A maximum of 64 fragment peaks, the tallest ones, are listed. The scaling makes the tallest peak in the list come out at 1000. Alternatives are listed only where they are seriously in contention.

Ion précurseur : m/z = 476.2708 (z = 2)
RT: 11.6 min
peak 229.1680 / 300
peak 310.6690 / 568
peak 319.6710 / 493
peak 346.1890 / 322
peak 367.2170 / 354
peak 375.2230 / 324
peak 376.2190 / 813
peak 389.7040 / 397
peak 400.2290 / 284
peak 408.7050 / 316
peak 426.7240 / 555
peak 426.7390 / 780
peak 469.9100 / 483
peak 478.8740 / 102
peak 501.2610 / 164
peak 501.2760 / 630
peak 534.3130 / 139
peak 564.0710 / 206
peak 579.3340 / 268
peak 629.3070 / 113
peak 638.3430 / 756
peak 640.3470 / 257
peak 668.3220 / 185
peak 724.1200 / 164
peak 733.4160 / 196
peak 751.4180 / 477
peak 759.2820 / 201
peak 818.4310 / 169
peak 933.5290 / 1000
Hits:
1. VTIHTARPG (99%)
Modified residues: none
Calculated mass: 950.5298 Da
Intensity explained: 29%
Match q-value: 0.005
Peptide ends: one end was not made by the enzyme
Order not shown by the fragments: A6-G9
Identified fragments:
* 310.6690 = y6-H2O²⁺
* 319.6710 = y6²⁺
* 400.2290 = y4
* 426.7390 = y8²⁺
* 501.2760 = y5
* 751.4180 = y7

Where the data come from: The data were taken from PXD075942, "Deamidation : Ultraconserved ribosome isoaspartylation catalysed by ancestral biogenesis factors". Material from Escherichia coli was analysed. Recorded for this sample: dose: 100 ng injected. Digestion: trypsin. Measured on timsTOF Pro 2.